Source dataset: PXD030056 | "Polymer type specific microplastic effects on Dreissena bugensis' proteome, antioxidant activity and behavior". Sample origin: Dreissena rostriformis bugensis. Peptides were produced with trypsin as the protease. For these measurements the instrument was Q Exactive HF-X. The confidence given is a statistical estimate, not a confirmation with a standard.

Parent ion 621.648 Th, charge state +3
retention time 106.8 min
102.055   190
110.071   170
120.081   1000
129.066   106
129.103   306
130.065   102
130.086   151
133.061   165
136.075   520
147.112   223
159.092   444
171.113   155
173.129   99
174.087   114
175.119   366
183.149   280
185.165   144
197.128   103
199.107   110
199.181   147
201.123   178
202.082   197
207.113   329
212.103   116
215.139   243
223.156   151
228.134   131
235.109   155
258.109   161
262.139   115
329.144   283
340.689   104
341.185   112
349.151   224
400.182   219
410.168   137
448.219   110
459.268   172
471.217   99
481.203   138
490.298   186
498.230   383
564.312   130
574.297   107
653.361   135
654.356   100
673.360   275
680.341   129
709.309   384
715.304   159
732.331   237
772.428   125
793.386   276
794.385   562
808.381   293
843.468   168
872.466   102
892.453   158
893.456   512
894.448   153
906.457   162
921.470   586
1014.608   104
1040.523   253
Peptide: FSPNTANPIIVSSSWDK (0.99)
Mods: none
Chemical formula: C84H127N21O27
Theoretical neutral mass: 1861.9210 Da
Explained peaks: 120.08 = Imm-F | 129.10 = y1-H2O+ | 130.09 = y1-NH3+ | 147.11 = y1+ | 159.09 = Imm-W | 207.11 = a2+ | 235.11 = b2+ | 262.14 = y2+ | 400.18 = SPNT internal | 448.22 = y3+ | 498.23 = PNTAN internal | 709.31 = y6+ | 715.30 = b7-NH3+ | 732.33 = b7+ | 808.38 = y7+ | 921.47 = y8+